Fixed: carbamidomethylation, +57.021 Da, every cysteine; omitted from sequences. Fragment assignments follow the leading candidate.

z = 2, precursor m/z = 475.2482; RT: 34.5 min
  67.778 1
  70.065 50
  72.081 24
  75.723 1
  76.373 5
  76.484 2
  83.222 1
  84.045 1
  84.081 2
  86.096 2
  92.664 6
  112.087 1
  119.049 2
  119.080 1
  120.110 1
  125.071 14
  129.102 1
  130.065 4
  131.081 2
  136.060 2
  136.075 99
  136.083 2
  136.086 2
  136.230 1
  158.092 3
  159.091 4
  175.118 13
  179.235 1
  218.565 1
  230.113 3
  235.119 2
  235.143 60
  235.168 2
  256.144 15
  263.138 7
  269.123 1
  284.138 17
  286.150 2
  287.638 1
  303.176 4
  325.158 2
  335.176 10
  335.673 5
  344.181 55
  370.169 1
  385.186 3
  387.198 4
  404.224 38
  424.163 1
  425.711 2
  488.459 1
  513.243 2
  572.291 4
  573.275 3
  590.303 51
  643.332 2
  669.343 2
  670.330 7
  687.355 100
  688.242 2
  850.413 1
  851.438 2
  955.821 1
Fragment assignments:
687.355: y5
136.075: immonium Y
235.143: a2
344.181: y5^2
590.303: y4
70.065: immonium P
404.224: y3
72.081: immonium V
284.138: int. PW
256.144: int. PW-CO
175.118: y1
335.176: y5-H2O^2
263.138: b2
670.330: y5-NH3
387.198: y3-NH3
159.091: immonium W
572.291: y4-H2O
303.176: y2
230.113: int. TQ
573.275: y4-NH3
385.186: int. PWT
158.092: y1-NH3
669.343: y5-H2O
286.150: y2-NH3
425.711: y6^2
513.243: int. PWTQ
850.413: y6
112.087: immonium R-NH3
84.045: immonium Q-NH3
Top hit: VYPWTQR
Chance of being right: 99%
Modified residues: none
Formula: C45H64N12O11
Monoisotopic mass: 948.4818 Da
Error: +0.1 ppm
Cleavages seen: 6 of 6
Measured neutral mass: 948.482 Da
Termini: one end was not made by the enzyme
Stretches of unproven order: none

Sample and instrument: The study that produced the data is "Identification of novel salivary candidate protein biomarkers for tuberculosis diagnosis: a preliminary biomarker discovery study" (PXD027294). Origin (species): Homo sapiens. Saliva from people presenting with symptoms suggestive of tuberculosis was profiled by label-free shotgun proteomics to find candidate diagnostic protein biomarkers. Eleven confirmed TB cases were age-matched with eleven patients with other respiratory diseases, and pooled TB and non-TB samples were also run. Conditions of this sample: material: saliva. Cleavage enzyme: trypsin. Instrument: Q Exactive; fragmentation: HCD.